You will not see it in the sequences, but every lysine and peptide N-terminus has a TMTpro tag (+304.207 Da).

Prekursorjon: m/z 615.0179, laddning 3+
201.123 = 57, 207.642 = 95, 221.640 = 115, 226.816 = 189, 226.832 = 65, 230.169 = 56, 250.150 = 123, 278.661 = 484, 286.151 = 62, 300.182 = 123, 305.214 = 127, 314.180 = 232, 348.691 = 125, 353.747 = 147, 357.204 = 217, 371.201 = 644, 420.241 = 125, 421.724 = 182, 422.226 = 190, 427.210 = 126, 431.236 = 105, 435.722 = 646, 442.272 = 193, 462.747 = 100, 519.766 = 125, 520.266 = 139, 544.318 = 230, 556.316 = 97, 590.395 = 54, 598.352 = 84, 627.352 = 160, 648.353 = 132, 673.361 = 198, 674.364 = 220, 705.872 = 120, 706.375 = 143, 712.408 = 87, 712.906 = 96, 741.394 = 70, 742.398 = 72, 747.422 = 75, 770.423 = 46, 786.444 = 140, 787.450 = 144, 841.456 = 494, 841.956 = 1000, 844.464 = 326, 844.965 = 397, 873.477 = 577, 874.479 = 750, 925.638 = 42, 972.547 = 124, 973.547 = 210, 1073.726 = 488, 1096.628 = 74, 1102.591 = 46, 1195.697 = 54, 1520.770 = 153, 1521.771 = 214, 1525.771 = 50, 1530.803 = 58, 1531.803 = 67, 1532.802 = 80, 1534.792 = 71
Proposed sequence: DVEVSSSEVRK
Match confidence: fairly high
Alternatives: n/a
Precursor mass error: -1.4 ppm | Matched intensity: 9% | Cleavages seen: 4 of 10 | Measured neutral mass: 1842.032 Da | Stretches of unproven order: V2-E3, S5-E8, V9-K11
Fragment assignments:
201.123 = 57 ?, 207.642 = 95 ?, 221.640 = 115 ?, 226.816 = 189 ?, 226.832 = 65 ?, 230.169 = 56 ?, 250.150 = 123 ?, 278.661 = 484 ?, 286.151 = 62 ?, 300.182 = 123 ?, 305.214 = 127 tag ion, 314.180 = 232 ?, 348.691 = 125 ?, 353.747 = 147 y3++, 357.204 = 217 ?, 371.201 = 644 ?, 420.241 = 125 b1, 421.724 = 182 ?, 422.226 = 190 ?, 427.210 = 126 ?, 431.236 = 105 ?, 435.722 = 646 ?, 442.272 = 193 ?, 462.747 = 100 ?, 519.766 = 125 ?, 520.266 = 139 ?, 544.318 = 230 ?, 556.316 = 97 ?, 590.395 = 54 y2-NH3, 598.352 = 84 y8++, 627.352 = 160 ?, 648.353 = 132 b3, 673.361 = 198 ?, 674.364 = 220 ?, 705.872 = 120 ?, 706.375 = 143 ?, 712.408 = 87 y10++, 712.906 = 96 y10++ isotope, 741.394 = 70 ?, 742.398 = 72 ?, 747.422 = 75 b4, 770.423 = 46 ?, 786.444 = 140 ?, 787.450 = 144 ?, 841.456 = 494 ?, 841.956 = 1000 ?, 844.464 = 326 ?, 844.965 = 397 ?, 873.477 = 577 ?, 874.479 = 750 ?, 925.638 = 42 ?, 972.547 = 124 ?, 973.547 = 210 ?, 1073.726 = 488 ?, 1096.628 = 74 y7, 1102.591 = 46 ?, 1195.697 = 54 y8, 1520.770 = 153 ?, 1521.771 = 214 ?, 1525.771 = 50 ?, 1530.803 = 58 ?, 1531.803 = 67 ?, 1532.802 = 80 ?, 1534.792 = 71 ?
Looks chimeric with: HGGANEVSLEIQQR (3+), giving 431.24 y3 | 544.32 y4 | 556.32 b3 | 627.35 b4 | 673.36 y5 | 741.39 b5 | 786.44 y6 | 873.48 y7 | 972.55 y8

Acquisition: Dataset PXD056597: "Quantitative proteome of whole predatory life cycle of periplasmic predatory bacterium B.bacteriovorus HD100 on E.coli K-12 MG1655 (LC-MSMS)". Sample from Bdellovibrio bacteriovorus HD100. Recorded for this sample: strain: HD100 and K-12 MG1655; material: cell pellet; genotype: wild type; medium: Ca/HEPES buffer. Digestion of the proteins employed trypsin. The measurements were made on Orbitrap Fusion Lumos.